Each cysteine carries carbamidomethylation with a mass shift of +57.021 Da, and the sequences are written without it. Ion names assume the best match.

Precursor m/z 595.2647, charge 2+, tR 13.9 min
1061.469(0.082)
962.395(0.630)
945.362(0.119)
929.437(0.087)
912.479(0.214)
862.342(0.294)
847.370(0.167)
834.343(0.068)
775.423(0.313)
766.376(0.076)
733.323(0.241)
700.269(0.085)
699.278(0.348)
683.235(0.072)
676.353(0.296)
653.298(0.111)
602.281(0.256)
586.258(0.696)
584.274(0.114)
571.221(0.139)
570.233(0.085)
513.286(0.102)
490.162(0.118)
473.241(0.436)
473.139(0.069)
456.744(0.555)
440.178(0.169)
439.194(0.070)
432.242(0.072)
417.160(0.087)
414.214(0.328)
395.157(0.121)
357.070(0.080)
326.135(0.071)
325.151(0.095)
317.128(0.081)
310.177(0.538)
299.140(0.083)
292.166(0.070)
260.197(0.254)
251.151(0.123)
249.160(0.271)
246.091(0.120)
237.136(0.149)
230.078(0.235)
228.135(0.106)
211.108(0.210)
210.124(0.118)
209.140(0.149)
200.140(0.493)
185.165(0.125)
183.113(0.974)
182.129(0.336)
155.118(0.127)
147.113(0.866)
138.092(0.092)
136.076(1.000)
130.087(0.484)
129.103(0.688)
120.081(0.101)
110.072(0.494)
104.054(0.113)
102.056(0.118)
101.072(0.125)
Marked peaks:
y1 +K	147.113
y2 +Y	310.177
y3 +Y	473.241
y4 +E	602.281
y5 +M	733.323
y6 +N	847.370
y7 +D	962.395
y8 +V	1061.469
b2 +QV	228.135
y1-H2O	129.103
y1-NH3	130.087
y2-H2O	292.166
y4-H2O	584.274
y7-NH3	945.362
b2-H2O	210.124
b2-NH3	211.108
b3-H2O	325.151
b3-NH3	326.135
b4-H2O	439.194
b4-NH3	440.178
b5-H2O	570.233
b5-NH3	571.221
b6-H2O	699.278
b6-NH3	700.269
b7-H2O	862.342
a1	101.072
a2	200.140
precursor-H2O++	586.258
DN internal	230.078
NM internal	246.091
DNME internal	490.162
E immonium	102.056
M immonium	104.054
Y immonium	136.076
Hits: {"QVDNMEYYK": "confident, 99%"}
Mods: none | Molecular formula: C52H76N12O18S | Calculated mass: 1188.5121 Da | Share of listed intensity explained: 61% | Cleavages seen: 8 of 8 | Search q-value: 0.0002 | Protein: V-type proton ATPase subunit a, putative (PF3D7_0806800, Q8IAQ8) | Protein's organism: Plasmodium falciparum | Order not shown by the fragments: none

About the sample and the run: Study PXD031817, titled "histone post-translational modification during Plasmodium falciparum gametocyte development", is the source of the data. In terms of species, the sample is from Plasmodium falciparum 3D7. Conditions of this sample: strain: 3D7; material: gametocytes; extract: acid-extracted histones, in-gel digest. Digestion protease: trypsin. The experiment used Q Exactive Plus as its mass spectrometer.